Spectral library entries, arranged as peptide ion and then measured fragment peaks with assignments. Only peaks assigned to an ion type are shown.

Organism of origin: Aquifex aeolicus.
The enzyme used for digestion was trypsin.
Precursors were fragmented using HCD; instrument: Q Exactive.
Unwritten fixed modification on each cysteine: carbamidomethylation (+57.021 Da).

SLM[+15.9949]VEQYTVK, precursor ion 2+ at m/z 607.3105
173.13 100 a_2
201.12 41 b_2
246.18 9 y_2
261.13 11 int LM[+15.9949]
284.16 11 b_3-CH4SO
347.23 18 y_3
348.16 27 b_3
510.29 12 y_4
575.31 19 precursor-CH4SO(2+)
638.35 19 y_5
749.38 16 y_6-H2O
767.40 56 y_6
866.46 77 y_7
949.50 36 y_8-CH4SO
1013.50 32 y_8
Match probability: 0.99

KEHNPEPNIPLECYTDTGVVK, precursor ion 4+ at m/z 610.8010
183.15 26 int IP-CO
211.14 24 int IP
212.10 33 int NP
246.18 24 y_2
325.19 17 int PNI
340.19 38 int PLE
368.17 17 b_6(2+)
373.17 9 int DTGV
402.27 8 y_4
465.21 9 b_8-NH3(2+)
473.72 38 b_8(2+)
500.22 8 int PLEC
503.32 42 y_5
509.25 13 b_4
521.75 15 y_9(2+)
522.25 18 y_9(2+) isotope
530.27 100 b_9(2+)
578.79 37 b_10(2+)
618.35 45 y_6
635.33 27 b_11(2+)
691.34 9 y_12(2+)
699.85 18 b_12(2+)
719.39 78 y_7
735.35 20 b_6
779.87 11 b_13(2+)
882.46 47 y_8
946.44 21 b_8
1042.49 25 y_9
1059.52 55 b_9
1171.53 8 y_10
Match probability: 0.99

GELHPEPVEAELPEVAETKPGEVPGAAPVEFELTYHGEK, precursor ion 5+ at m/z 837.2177
155.08 6 int PG
169.13 11 int PV-CO
197.13 9 int PV
199.11 16 int PE-CO
201.09 18 int EA
226.12 10 int PGA
227.10 39 int PE
284.12 8 int PGE
297.16 19 int PGAA
326.17 35 int EPV
333.18 11 y_3
383.19 13 int PGEV
397.21 11 int PVEA
437.21 12 b_4
470.23 10 y_4
494.74 15 b_9(2+)
526.25 14 int PVEAE
530.26 25 b_10(2+)
562.27 6 y_9(2+)
582.29 22 y_16(3+)
594.78 28 b_11(2+)
627.30 10 int PEVAET
633.30 11 y_5
651.32 7 b_12(2+)
663.31 14 b_6
724.86 53 y_12(2+)
734.35 21 y_6
847.43 19 y_7
852.76 8 y_24(3+)
859.43 20 b_8
872.93 55 y_16(2+)
885.78 8 y_25(3+)
961.15 29 y_27(3+)
961.48 56 y_27(3+) isotope
976.47 16 y_8
988.47 36 b_9
1059.51 26 b_10
1064.03 19 y_20(2+)
1123.54 23 y_9
1188.55 100 b_11
1252.59 22 y_10
1273.64 10 a_12
1278.64 7 y_24(2+)
1301.64 68 b_12
1351.65 9 y_11
1448.70 59 y_12
1519.74 8 y_13
1744.86 13 y_16
Match probability: 0.99

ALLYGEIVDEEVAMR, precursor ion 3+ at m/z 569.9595
157.13 38 a_2
158.09 4 y_1-NH3
175.12 25 y_1
185.13 34 b_2
185.16 5 int IV-CO
187.07 5 int GE
199.18 7 int LL-CO
213.16 4 int IV
215.10 9 int VD
215.14 4 int EI-CO
217.08 10 int DE-CO
221.09 8 int YG
227.18 7 int LL
243.13 4 int EI
245.08 19 int DE
249.16 13 int LY-CO
259.09 4 int EE
277.15 6 int LY
289.13 7 y_2-NH3
298.21 19 b_3
300.15 12 int GEI
306.16 17 y_2
334.18 4 int LYG
350.13 21 int YGE
360.17 4 y_3-NH3
374.12 10 int DEE
377.20 65 y_3
433.28 4 a_4
461.28 5 b_4
463.22 16 int LYGE
473.19 5 int VDEE
476.26 61 y_4
587.29 5 y_5-H2O
605.31 52 y_5
619.35 10 a_6
629.33 5 b_6-H2O
647.34 34 b_6
732.43 5 a_7
734.35 35 y_6
760.42 12 b_7
831.36 8 y_7-H2O
849.38 100 y_7
930.43 3 y_8-H2O
948.45 32 y_8
1061.53 8 y_9
1247.59 12 y_11
Match probability: 0.99